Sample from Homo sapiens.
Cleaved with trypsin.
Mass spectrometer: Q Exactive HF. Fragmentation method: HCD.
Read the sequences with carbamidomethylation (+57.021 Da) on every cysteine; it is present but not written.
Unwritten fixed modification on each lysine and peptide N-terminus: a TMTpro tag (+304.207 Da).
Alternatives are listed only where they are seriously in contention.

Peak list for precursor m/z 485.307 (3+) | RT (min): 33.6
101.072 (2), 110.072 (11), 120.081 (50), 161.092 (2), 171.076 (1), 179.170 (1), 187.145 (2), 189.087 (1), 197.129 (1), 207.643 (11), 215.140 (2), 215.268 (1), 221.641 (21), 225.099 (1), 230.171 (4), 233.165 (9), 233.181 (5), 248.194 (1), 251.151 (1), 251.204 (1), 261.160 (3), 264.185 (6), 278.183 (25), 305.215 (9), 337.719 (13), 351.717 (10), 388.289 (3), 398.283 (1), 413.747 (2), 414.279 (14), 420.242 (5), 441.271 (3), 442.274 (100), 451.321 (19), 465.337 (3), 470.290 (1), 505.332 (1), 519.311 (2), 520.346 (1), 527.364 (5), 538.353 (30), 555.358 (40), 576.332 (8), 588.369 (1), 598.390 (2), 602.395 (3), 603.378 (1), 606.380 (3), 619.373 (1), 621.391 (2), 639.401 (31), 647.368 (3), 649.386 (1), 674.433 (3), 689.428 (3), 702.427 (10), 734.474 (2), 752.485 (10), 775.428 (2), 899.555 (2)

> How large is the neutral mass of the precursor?
1452.899 Da, found by subtracting 1.00728 from the m/z and multiplying the difference by 3.

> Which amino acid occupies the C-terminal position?
Lysine, K.

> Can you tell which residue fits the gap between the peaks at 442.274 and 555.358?
Observed difference: 113.084. Matching residue: leucine or isoleucine (L/I). Residue mass: 113.084.

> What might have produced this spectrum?
HLFLTSK (confidence 99%)

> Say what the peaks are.
b1 = 442.274 | immonium F = 120.081 | b2 = 555.358 | y3 = 639.401 | y2 = 538.353 | b2(2+) = 278.183 | b1(2+) = 221.641 | y1 = 451.321 | a1 = 414.279 | immonium H = 110.072 | b3 = 702.427 | b3(2+) = 351.717 | y4 = 752.485 | int. LF-CO = 233.165 | intact tag = 305.215 | a2 = 527.364 | int. LF = 261.160 | a3 = 674.433 | y5-H2O(2+) = 441.271 | int. LT-CO = 187.145 | y5 = 899.555 | y3-H2O = 621.391 | int. TS-CO = 161.092 | y4-H2O = 734.474 | int. LT = 215.140 | int. TS = 189.087 | y2-H2O = 520.346 | int. TS-H2O = 171.076 | int. LT-H2O = 197.129

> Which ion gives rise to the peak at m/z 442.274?
The peak at m/z 442.274 is b1: the first residue (H), charge 1+.

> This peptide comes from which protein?
Obg-like ATPase 1 (OLA1, Q9NTK5), residues 217 to 223.

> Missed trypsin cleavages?
Count: 0.